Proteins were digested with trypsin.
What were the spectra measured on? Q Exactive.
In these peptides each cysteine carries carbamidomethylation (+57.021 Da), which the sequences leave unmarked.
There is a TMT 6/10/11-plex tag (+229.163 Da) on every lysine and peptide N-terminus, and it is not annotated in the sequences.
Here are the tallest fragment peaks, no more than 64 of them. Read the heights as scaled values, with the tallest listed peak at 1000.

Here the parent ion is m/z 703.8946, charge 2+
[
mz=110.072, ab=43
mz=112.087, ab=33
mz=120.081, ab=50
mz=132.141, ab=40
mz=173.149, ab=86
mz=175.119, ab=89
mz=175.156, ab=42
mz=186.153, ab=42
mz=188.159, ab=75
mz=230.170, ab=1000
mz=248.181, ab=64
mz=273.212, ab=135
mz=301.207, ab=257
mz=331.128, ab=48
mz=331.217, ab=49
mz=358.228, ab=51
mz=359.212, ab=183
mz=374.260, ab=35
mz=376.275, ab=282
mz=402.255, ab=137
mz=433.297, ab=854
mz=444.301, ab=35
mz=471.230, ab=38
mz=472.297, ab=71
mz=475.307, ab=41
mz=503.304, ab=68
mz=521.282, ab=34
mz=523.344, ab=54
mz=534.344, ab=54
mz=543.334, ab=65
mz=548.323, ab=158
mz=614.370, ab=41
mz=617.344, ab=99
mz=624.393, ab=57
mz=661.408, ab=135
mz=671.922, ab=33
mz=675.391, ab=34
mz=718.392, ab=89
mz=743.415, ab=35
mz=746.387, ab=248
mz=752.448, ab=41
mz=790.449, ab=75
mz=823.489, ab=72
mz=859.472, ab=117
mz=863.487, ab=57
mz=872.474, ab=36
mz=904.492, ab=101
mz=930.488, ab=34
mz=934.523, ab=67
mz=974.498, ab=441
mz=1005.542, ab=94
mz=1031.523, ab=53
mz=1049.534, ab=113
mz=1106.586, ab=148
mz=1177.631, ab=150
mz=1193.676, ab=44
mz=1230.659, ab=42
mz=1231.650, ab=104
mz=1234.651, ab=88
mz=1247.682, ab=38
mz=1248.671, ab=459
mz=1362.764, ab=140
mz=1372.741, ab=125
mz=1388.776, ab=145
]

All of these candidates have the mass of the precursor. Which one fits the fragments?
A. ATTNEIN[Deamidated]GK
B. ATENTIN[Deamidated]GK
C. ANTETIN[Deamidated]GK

Answer A: ATTNEIN[Deamidated]GK. b and y ions matched: 16 for A, 12 for B and 10 for C.

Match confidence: 99%
Ions assigned:
230.170 whole tag
433.297 y_2
974.498 b_7
376.275 y_1
301.207 b_1
746.387 b_5
548.323 y_3
1106.586 y_8
402.255 b_2
273.212 a_1
661.408 y_4
859.472 b_6
904.492 y_6
617.344 b_4
1005.542 y_7
718.392 a_5
790.449 y_5
503.304 b_3
1031.523 b_8
475.307 a_3
374.260 a_2